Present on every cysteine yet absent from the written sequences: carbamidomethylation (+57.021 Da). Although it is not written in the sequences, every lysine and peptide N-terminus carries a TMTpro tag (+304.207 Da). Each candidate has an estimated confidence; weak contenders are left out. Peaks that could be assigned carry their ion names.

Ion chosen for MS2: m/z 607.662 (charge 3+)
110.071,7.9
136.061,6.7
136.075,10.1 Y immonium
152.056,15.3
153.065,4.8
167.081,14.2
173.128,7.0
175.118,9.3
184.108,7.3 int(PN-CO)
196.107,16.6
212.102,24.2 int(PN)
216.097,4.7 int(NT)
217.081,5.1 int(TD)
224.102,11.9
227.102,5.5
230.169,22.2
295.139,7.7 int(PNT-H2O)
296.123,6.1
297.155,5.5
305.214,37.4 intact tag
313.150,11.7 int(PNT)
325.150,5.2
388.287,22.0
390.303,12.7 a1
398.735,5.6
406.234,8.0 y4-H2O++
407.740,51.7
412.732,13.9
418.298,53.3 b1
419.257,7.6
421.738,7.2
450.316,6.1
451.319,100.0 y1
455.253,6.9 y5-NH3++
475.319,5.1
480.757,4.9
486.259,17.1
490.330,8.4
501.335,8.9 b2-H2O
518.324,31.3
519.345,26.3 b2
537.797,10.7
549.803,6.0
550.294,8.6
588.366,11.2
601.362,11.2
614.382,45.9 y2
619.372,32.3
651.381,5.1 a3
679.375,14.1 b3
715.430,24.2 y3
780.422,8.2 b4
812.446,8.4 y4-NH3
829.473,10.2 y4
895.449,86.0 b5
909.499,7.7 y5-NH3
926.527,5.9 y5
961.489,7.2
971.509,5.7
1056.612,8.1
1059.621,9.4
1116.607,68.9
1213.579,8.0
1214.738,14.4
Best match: ITCTDPNTYK
Reliability: 99%
Elemental formula: C67[13C]14H131N15[15N]4O25S
Bonds covered: 9 of 9
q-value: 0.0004
Protein: Aggrecan core protein (Acan, Q61282)
Position in protein: 2103-2112
Taxon: Mus musculus
Observed mass: 1819.964 Da
Stretches of unproven order: none

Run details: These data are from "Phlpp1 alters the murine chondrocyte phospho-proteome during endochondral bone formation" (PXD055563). Sampled organism(s): Mus musculus. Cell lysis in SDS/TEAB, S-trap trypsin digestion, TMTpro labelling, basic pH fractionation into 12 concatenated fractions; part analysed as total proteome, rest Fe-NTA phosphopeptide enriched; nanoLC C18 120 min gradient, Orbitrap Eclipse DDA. Sample conditions: material: chondrocytes; extract: phosphopeptide enriched (Fe-NTA); fraction: 07. The digesting enzyme was trypsin.